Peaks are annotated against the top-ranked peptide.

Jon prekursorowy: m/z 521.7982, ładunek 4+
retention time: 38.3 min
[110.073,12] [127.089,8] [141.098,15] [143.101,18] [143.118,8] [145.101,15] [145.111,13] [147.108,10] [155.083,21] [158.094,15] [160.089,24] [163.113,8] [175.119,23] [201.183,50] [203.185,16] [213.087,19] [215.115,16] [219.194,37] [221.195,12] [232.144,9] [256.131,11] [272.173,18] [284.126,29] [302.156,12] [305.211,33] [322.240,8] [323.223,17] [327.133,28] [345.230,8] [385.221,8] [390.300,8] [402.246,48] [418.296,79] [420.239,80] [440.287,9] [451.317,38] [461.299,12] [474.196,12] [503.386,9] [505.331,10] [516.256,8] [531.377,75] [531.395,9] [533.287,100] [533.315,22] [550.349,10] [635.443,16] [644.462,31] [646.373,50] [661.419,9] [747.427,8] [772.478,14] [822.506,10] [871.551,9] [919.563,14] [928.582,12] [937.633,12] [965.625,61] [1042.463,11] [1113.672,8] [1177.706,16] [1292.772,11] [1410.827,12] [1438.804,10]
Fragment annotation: y1 +R = 175.119 | y2 +G = 232.144 | y3 +I = 345.230 | y4 +G = 402.246 | y5 +M = 533.287 | y6 +L = 646.373 | b1 +(+304.21)-D = 420.239 | b2 +I = 533.315 | b3 +K(+304.21) = 965.625 | b5 +PD = 1177.706 | b7 +NF = 1438.804 | y1-NH3 = 158.094 | y2-NH3 = 215.115 | y4-NH3 = 385.221 | y5-NH3 = 516.256 | a2 = 505.331 | a3 = 937.633 | a7 = 1410.827 | int. LMG = 302.156 | int. PDN = 327.133 | int. PDNF = 474.196 | cleaved tag = 305.211
Possible sequences:
* (+304.21)-DIK(+304.21)PDNFLMGIGR (confident, 99%)
Formula: C79[13C]14H154N24[15N]2O25S; Calculated monoisotopic mass: 2083.1710 Da; Mass error: -3.5 ppm; Backbone bonds with an ion: 10 of 12; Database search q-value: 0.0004; Taxon: Mus musculus; Order not shown by the fragments: P4-D5, N6-F7

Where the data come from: Sample: Mus musculus. The sample: material: cultured fibroblast cells; time: 24 h treatment; medium: DMEM with 10% fetal bovine serum; mixed in run: normal NIH-3T3 and Ras-transformed NIH-3T3 cells treated with vehicle (DMSO), geldanamycin, PU-H71 or pochoxime A. enzyme=trypsin. The instrument was TripleTOF 5600.